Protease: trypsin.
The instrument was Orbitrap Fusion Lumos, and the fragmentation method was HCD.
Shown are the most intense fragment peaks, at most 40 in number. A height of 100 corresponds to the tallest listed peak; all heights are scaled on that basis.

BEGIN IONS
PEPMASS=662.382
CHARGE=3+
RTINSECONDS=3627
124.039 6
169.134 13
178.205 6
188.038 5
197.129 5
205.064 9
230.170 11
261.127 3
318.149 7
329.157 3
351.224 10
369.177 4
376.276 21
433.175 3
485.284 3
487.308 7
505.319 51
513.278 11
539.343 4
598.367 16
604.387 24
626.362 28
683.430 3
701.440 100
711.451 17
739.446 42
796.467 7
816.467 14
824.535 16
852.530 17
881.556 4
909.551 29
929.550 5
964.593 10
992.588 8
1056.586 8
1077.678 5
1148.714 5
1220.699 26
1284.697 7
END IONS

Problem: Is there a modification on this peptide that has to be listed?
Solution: Yes, namely oxidation on M10 and a TMT 6/10/11-plex tag on K16.

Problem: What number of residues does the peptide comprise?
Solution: Peptide length = 16 residues.

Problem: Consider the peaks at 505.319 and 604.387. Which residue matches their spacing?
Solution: The difference is 99.068, which corresponds to valine (V), residue mass 99.068.

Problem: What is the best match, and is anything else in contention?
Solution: {"GRDLAILLGM(ox)LDPVEK(tmt)": "confident, 99%"}

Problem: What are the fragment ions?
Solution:
  701.440 y4
  505.319 y2
  739.446 b7
  909.551 b9
  626.362 b6
  1220.699 b12-CH4SO
  604.387 y3
  376.276 y1
  711.451 a7
  852.530 b8
  598.367 a6
  824.535 a8
  816.467 y5
  169.134 internal-PV-CO
  513.278 b5
  230.170 cleaved tag
  351.224 y4++
  205.064 internal-GM(ox)
  1056.586 b10
  992.588 b10-CH4SO
  487.308 y2-H2O
  1284.697 b12
  318.149 internal-LGM(ox)
  197.129 internal-PV
  929.550 y6
  881.556 a9
  485.284 a5
  683.430 y4-H2O
  261.127 internal-M(ox)L
  329.157 b3
  433.175 internal-GM(ox)LD

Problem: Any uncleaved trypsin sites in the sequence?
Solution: Yes, 1: after R2.

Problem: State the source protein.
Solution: Peroxiredoxin-6 (Prdx6, O08709), residues 107 to 122.

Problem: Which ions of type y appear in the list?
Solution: y1, y2, y3, y4, y5 and y6.

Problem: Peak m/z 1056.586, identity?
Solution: m/z 1056.586 is due to b10, that is, the first 10 residues (GRDLAILLGM), charge 1+.